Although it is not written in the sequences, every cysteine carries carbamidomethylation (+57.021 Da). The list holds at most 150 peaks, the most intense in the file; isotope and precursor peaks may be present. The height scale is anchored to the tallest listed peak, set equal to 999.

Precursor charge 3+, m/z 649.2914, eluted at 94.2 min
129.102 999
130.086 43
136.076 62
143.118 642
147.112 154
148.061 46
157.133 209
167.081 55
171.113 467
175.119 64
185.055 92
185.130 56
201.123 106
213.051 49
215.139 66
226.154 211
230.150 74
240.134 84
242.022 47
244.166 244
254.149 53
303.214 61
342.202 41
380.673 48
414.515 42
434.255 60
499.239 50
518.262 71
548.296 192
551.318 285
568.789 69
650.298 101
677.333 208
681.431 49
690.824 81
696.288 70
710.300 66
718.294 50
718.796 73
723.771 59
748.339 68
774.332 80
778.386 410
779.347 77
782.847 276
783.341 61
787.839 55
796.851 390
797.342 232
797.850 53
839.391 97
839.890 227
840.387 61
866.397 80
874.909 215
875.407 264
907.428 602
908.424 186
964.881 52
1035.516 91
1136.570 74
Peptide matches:
1. VALS[Phospho]DDETKETENMRK | very high, 99%
Modifications: phosphorylation on S4
Chemical formula: C75H129N22O34PS
Calculated mass: 1944.8500 Da
Error: +1.2 ppm
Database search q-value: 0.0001
Protein match: DNA polymerase delta subunit 3 (POLD3, Q15054)
Species: Homo sapiens
Precursor neutral mass: 1944.852 Da
Fragment matches: 129.10 is y1-H2O; 143.12 is a2; 907.43 is y7; 171.11 is b2; 778.39 is y6; 782.85 is y13-H3PO4++; 875.41 is y15-H3PO4++ isotope; 874.91 is y15-H3PO4++; 157.13 is internal AL-CO; 677.33 is y5; 548.30 is y4; 908.42 is y7 isotope; 147.11 is y1; 839.39 is y14-H3PO4++; 1035.52 is y8; 690.82 is y11++; 1136.57 is y9; 230.15 is internal TK; 518.26 is y8++; 568.79 is y9++; 748.34 is y12++; 303.21 is y2; 434.26 is y3; 185.13 is internal AL; 130.09 is y1-NH3

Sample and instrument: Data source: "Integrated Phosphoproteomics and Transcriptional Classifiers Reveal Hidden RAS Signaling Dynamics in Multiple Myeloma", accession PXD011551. The sample derives from Homo sapiens. Experimental condition: health: multiple myeloma; strain: MM.1S; extract: phosphopeptide enrichment (Fe3+-IMAC). enzyme=trypsin. The fragmentation method was HCD, and the measurements were made on Q Exactive Plus.